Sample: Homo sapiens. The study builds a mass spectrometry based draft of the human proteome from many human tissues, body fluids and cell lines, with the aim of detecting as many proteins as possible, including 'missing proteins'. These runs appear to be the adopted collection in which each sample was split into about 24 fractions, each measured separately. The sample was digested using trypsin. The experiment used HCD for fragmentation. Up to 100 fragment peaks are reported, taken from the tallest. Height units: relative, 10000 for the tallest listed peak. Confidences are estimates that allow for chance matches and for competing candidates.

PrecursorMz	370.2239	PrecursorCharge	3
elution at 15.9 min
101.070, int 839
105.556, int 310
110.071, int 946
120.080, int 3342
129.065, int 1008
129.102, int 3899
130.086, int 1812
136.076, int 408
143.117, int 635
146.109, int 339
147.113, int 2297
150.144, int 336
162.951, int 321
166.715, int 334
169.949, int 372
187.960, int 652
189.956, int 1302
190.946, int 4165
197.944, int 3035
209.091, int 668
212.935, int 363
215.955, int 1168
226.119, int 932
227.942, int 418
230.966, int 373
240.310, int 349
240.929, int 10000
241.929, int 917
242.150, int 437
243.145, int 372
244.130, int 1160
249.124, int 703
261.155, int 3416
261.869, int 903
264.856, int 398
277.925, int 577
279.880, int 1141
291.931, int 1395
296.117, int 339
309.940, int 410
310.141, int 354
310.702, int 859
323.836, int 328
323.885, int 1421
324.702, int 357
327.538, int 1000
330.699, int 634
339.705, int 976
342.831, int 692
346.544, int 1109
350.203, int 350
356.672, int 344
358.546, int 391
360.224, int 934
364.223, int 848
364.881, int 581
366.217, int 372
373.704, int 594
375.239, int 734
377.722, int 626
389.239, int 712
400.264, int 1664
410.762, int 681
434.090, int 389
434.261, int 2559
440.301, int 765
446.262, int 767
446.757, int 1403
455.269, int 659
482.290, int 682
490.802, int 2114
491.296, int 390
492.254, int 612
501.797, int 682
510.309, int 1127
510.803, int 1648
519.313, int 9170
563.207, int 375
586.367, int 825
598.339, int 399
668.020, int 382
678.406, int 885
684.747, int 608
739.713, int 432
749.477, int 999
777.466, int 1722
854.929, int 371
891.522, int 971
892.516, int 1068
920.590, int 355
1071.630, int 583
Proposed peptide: AGLIRHTVNK, probability 99%
Mods: none
Calculated mass: 1107.6513 Da
Mass error: -1.3 ppm
Matched intensity: 39%
Backbone bonds with an ion: 8 of 9
Protein: Segment polarity protein dishevelled homolog DVL-2 (DVL2, O14641)
Location: 485-494
Organism: Homo sapiens
Neutral mass: 1107.650 Da
Order not shown by the fragments: R5-H6
Matched peaks: 101.070 -> a2+; 110.071 -> imm. H; 129.065 -> b2+; 129.102 -> y1-H2O+; 130.086 -> y1-NH3+; 147.113 -> y1+; 242.150 -> b3+; 243.145 -> y2-H2O+; 244.130 -> y2-NH3+; 261.155 -> y2+; 324.702 -> b6++; 327.538 -> y8+++; 346.544 -> y9+++; 360.224 -> y3+; 364.223 -> precursor-H2O+++; 366.217 -> b7-H2O++; 377.722 -> y6++; 434.261 -> y7++; 440.301 -> internal GLIR; 482.290 -> y8-NH3++; 490.802 -> y8++; 510.309 -> y9-H2O++; 510.803 -> y9-NH3++; 519.313 -> y9++